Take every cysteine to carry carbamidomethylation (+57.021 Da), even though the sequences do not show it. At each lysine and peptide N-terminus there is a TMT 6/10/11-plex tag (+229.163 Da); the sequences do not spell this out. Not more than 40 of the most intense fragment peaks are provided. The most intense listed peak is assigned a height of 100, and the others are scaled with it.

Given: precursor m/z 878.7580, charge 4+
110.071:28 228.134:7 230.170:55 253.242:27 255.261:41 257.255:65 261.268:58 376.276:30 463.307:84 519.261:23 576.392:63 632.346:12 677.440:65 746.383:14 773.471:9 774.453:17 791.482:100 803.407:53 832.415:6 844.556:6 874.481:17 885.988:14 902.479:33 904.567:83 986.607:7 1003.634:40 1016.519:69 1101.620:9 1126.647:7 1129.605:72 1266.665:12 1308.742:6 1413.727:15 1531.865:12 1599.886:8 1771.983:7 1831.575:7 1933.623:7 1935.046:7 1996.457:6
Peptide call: SSDINGVNLHFKPIGPSSTVVLNTLSK 99%
Mods: only the fixed ones | Calculated monoisotopic mass: 3511.0019 Da | Precursor mass error: +0.3 ppm | Protein's organism: Mytilus galloprovincialis | Observed mass: 3511.003 Da | Order not shown by the fragments: S1-D3, K12-V20
Peak identities:
m/z 376.276: y1
m/z 463.307: y2
m/z 576.392: y3
m/z 677.440: y4
m/z 791.482: y5
m/z 904.567: y6
m/z 1003.634: y7
m/z 519.261: b3
m/z 632.346: b4
m/z 746.383: b5
m/z 803.407: b6
m/z 902.479: b7
m/z 1016.519: b8
m/z 1129.605: b9
m/z 1266.665: b10
m/z 1413.727: b11
m/z 773.471: y5-H2O
m/z 774.453: y5-NH3
m/z 986.607: y7-NH3
m/z 874.481: a7
m/z 228.134: int(IN)
m/z 110.071: imm H
m/z 230.170: cleaved tag

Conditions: The sample originates from Mytilus galloprovincialis. The sample: run type: fraction series; material: gills; mixed conditions: control, solvent control (acetone) and TDCPP 10 µg/L at 7 and 28 days; extract: high pH reversed-phase peptide fraction; fraction: fraction 8. The proteins underwent trypsin digestion. Spectra were acquired on LTQ Orbitrap Elite.